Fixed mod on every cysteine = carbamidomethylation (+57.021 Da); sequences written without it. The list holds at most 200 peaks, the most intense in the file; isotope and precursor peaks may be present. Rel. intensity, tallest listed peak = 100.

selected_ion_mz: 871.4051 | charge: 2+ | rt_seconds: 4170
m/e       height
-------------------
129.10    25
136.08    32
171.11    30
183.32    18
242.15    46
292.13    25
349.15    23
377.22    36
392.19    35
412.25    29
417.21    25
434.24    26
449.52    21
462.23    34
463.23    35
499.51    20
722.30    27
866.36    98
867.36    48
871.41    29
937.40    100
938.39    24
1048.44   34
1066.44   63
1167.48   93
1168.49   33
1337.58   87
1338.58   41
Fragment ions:
129.10,y1-18
136.08,imm(Y)
171.11,b2
242.15,b3
292.13,internal GAY
349.15,internal GAYG
392.19,y4
462.23,b5
463.23,y5
722.30,y8
866.36,y10
867.36,y10 isotope
937.40,y11
1048.44,y12-18
1066.44,y12
1167.48,y13
1168.49,y13 isotope
1337.58,y15
1338.58,y15 isotope
Likeliest peptide: IGAYGLTEAGSGSDAGGMK
Estimated confidence: almost certain
Mods: none
Chemical formula: C72H116N20O28S
Monoisotopic mass: 1740.7989 Da
Explained intensity: 80%
Cleavages seen: 11 of 18
Neutral mass: 1740.796 Da

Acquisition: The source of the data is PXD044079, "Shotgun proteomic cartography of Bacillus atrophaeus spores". Origin (species): Bacillus atrophaeus ATCC 9372. Experimental condition: strain: ATCC 9372; material: spores; extract: SDS-PAGE single band, trypsin digest. Protease: trypsin. Instrument of acquisition: Q Exactive HF.